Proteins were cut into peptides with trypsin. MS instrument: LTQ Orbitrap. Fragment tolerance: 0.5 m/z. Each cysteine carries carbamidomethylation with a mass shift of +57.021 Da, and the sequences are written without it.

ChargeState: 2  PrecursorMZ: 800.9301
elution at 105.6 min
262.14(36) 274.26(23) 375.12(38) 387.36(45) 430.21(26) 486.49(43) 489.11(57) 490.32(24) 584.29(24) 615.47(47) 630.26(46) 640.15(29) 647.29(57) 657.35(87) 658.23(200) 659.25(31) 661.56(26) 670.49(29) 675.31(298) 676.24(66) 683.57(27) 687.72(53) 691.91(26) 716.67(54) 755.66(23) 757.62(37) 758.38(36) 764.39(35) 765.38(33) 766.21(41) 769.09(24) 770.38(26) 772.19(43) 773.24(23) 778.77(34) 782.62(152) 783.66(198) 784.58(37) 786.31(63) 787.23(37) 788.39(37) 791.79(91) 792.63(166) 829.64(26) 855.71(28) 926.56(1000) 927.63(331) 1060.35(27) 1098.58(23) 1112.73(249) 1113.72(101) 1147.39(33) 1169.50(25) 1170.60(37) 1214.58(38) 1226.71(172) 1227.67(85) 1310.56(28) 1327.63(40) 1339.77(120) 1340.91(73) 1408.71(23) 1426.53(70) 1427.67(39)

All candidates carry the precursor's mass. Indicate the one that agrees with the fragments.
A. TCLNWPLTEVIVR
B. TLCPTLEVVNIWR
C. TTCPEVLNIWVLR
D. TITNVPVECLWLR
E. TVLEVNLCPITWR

Which one? A, TCLNWPLTEVIVR. b and y ion matches: 19 for A, 5 for B, 3 for C, 2 for D and 2 for E.

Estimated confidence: secure, 99%
What each peak is: y8 (926.56), y8 isotope (927.63), b5 (675.31), y9 (1112.73), b5-NH3 (658.23), y10 (1226.71), y11 (1339.77), y9 isotope (1113.72), parent-H2O++ (791.79), b5-H2O (657.35), y10 isotope (1227.67), y11 isotope (1340.91), b5 isotope (676.24), a5 (647.29), b4 (489.11), y5 (615.47), y3 (387.36), y4 (486.49), b6 (772.19), b11 (1327.63), b10 (1214.58), b3 (375.12), b2 (262.14), b5-NH3 isotope (659.25), y11++ (670.49), b11-NH3 (1310.56), y7 (829.64), b12-H2O (1408.71), b6 isotope (773.24), y2 (274.26), b9-NH3 (1098.58)